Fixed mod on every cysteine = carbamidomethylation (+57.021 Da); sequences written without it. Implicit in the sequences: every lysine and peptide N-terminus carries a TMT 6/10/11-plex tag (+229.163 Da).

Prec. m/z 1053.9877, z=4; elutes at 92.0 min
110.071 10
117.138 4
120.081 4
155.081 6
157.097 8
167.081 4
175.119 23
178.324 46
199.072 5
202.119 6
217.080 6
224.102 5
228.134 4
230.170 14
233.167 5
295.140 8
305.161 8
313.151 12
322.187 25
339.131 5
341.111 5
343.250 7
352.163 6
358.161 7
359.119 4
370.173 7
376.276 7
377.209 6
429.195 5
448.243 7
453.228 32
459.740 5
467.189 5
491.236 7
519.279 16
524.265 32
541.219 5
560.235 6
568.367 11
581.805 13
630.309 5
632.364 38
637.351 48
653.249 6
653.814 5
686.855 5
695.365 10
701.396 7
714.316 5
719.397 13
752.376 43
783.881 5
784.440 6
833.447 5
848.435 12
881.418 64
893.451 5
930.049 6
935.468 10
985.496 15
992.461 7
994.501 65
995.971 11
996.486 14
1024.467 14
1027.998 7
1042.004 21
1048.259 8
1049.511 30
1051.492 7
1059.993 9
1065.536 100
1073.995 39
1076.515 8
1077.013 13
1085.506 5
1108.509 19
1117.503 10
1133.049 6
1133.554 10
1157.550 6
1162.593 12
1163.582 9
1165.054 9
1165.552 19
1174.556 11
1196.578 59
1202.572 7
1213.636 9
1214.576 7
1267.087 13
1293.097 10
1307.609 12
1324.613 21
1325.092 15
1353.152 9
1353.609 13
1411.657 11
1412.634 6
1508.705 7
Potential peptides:
1. M[+15.9949]AAISESNINLCGSHCGVSIGEDGPSQMALEDLAMFR, probability 0.99
Modifications: oxidation on M1
Formula: C171[13C]4H283N48[15N]O61S5
Species: Homo sapiens
Observed mass: 4211.922 Da
Ion assignments:
y9+: 1065.536
y8+: 994.501
y7+: 881.418
y10+: 1196.578
y5+: 637.351
y6+: 752.376
b18++: 1073.995
b4+: 632.364
y4+: 524.265
y3+: 453.228
b8+: 1049.511
y2+: 322.187
y1+: 175.119
b19-H2O++: 1108.509
b20-NH3++: 1165.552
b3+: 519.279
b17++: 1024.467
whole tag: 230.170
b5+: 719.397
b22++: 1267.087
y11-NH3+: 1307.609
b9+: 1162.593
b6+: 848.435
int PSQ: 313.151
y12+: 1411.657
b4-CH4SO+: 568.367
b7+: 935.468
b19++: 1117.503
Imm-H: 110.071
b20-H2O++: 1165.054
y2-NH3+: 305.161
int PSQ-H2O: 295.140
int GV: 157.097
b2+: 448.243
b21++: 1202.572
y13+: 1508.705
int GPSQ: 370.173
int LED: 358.161
int SE: 217.080
int GP: 155.081
b6-CH4SO+: 784.440
b1+: 377.209
y11-H2O++: 653.814
int ALED: 429.195
int SE-H2O: 199.072
Imm-F: 120.081
int NI: 228.134
int GEDG: 359.119

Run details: Sample organism: Homo sapiens. Sample details: material: cultured cells. Digested with trypsin. MS/MS on Orbitrap Fusion Lumos, fragmentation by HCD.